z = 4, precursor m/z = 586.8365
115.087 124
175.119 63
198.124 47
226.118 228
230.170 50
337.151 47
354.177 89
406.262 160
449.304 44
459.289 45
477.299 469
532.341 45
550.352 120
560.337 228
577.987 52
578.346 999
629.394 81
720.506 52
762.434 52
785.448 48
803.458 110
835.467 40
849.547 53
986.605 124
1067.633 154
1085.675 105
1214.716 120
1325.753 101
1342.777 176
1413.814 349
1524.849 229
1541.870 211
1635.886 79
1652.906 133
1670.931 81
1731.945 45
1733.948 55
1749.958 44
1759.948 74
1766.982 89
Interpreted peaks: y1 at 175.12 | int. PQ-CO at 198.12 | int. PQ at 226.12 | int. PQQ at 354.18 | b1 at 406.26 | a2 at 449.30 | b2-H2O at 459.29 | b2 at 477.30 | a3 at 550.35 | b3-H2O at 560.34 | b3 at 578.35 | y3 at 720.51 | y10-H2O²⁺ at 762.43 | b5-H2O at 785.45 | b5 at 803.46 | y11²⁺ at 835.47 | y4 at 849.55 | y5 at 986.61 | y6 at 1085.68 | y7 at 1214.72 | y8-NH3 at 1325.75 | y8 at 1342.78 | y9 at 1413.81 | y10-NH3 at 1524.85 | y10 at 1541.87 | y11-NH3 at 1652.91 | y12-NH3 at 1749.96 | y12 at 1766.98
Top hit: (+304.21)-TATPQQAQEVHEK(+304.21)LR 0.99
Modifications: a TMTpro tag on the N-terminus and a TMTpro tag on K13
Chemical formula: C89[13C]14H172N26[15N]4O31
Calculated mass: 2343.3156 Da
Precursor mass error: +0.6 ppm
Cleavages seen: 13 of 14
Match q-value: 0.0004
Species: Mus musculus

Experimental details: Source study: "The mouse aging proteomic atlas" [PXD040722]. Source species: Mus musculus. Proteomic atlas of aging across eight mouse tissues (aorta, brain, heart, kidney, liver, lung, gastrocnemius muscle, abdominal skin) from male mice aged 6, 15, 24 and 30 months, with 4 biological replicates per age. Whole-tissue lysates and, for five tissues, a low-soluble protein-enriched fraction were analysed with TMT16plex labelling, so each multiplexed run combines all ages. Recorded for this sample: strain: C57BL/6J; genotype: wild type; mixed in run: ages 6, 15, 24 and 30 months. Enzyme: trypsin. What were the spectra measured on? Orbitrap Fusion Lumos.